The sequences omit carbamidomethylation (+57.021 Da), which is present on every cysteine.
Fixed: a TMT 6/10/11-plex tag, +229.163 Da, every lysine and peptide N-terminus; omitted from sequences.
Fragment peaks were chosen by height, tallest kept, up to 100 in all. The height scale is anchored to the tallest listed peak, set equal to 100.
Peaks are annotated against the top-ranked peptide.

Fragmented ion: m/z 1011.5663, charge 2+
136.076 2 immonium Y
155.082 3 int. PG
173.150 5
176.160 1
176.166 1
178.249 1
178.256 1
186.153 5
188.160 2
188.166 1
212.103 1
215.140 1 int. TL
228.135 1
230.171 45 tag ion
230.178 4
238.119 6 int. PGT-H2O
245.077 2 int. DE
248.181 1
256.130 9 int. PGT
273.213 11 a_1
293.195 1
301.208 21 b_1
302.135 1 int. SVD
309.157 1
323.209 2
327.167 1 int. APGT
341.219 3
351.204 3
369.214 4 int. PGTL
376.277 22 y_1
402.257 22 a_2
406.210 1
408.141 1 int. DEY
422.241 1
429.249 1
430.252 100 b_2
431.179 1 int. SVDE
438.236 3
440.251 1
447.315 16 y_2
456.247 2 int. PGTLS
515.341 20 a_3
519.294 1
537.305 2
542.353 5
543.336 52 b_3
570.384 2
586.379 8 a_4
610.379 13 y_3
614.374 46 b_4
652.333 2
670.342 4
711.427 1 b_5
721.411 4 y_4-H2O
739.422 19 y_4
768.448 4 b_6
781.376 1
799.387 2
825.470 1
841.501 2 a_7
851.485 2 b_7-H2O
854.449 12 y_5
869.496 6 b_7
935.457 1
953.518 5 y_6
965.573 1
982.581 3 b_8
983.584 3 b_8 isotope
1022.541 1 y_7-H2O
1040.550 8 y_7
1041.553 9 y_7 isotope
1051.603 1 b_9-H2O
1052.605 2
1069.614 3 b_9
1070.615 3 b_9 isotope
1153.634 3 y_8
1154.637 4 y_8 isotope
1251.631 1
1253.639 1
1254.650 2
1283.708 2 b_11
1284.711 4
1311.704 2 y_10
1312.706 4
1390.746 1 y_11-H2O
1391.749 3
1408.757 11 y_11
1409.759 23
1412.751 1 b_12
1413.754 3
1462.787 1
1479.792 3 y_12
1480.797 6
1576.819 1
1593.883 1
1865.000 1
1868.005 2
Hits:
* AEIAPGTLSVDEYAK | 99%
Modifications: only the fixed ones
Chemical formula: C85[13C]8H150N18[15N]2O29
Calculated mass: 2021.1087 Da
Explained intensity: 81%
Bonds covered: 14 of 14
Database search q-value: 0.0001
Protein: nitrite reductase (cytochrome; ammonia-forming) (Dhaf_4234, B8FUH1)
Observed mass: 2021.118 Da

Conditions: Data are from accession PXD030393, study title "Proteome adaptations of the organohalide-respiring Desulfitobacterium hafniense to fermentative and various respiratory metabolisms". Organism(s): Desulfitobacterium hafniense DCB-2. Sample conditions: strain: DCB-2; material: cells; extract: OFF-Gel peptide fraction; fraction: 01. The proteins had been digested by trypsin. The spectra come from Orbitrap Fusion Lumos, and fragmentation was by HCD.